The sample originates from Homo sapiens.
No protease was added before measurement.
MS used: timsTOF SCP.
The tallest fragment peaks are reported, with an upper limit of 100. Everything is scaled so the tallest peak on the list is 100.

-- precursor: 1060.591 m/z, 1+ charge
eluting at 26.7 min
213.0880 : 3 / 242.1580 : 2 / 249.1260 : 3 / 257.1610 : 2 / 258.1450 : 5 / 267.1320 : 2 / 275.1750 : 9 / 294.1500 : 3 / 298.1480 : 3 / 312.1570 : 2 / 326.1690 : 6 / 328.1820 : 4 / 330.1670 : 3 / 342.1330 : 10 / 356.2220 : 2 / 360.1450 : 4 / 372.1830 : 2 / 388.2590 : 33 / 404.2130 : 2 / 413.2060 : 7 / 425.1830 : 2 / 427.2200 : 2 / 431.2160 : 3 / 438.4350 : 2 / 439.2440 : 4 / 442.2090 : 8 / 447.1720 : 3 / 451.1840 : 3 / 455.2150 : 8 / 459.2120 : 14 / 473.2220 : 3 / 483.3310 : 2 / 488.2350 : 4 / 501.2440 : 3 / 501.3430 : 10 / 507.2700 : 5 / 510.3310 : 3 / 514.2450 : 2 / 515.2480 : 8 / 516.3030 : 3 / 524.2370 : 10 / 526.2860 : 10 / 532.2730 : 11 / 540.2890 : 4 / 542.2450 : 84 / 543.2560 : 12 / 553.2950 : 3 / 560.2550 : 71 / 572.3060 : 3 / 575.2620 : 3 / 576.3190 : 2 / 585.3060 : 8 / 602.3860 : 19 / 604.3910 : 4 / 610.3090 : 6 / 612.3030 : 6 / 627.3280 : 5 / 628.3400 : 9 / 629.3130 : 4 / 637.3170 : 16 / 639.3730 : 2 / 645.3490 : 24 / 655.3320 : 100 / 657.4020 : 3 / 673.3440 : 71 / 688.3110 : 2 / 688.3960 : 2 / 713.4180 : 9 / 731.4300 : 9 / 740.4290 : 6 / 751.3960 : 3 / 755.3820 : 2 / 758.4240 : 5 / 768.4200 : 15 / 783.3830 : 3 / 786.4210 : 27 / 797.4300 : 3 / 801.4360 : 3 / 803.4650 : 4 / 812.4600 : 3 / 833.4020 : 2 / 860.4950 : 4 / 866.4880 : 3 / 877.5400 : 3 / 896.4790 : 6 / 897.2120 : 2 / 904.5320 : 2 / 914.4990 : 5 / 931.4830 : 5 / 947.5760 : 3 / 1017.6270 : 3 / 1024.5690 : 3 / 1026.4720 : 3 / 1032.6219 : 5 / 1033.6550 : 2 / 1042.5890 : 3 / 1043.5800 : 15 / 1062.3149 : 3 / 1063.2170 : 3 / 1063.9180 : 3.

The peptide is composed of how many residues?
A total of 9 residues.

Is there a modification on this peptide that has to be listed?
No modifications to list.

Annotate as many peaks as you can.
b6-H2O: 655.33
b5-H2O: 542.25
b5: 560.26
b6: 673.34
y3: 388.26
b7: 786.42
a6: 645.35
y5: 602.39
parent-NH3: 1043.58
b7-H2O: 768.42
b4: 459.21
b5-H2O isotope: 543.26
a5: 532.27
int EET-H2O: 342.13
y4: 501.34
y6: 731.43
y2: 275.18
y6-H2O: 713.42
b8-H2O: 896.48
b8: 914.50
a7: 758.42
y7: 860.50
int EET: 360.15
a4: 431.22
int LEET: 473.22
parent-H2O: 1042.59
b3: 330.17
int LEE: 372.18
y2-H2O: 257.16
y4-H2O: 483.33

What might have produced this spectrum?
* SLEETIIQK: 0.99

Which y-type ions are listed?
y2, y3, y4, y5, y6 and y7.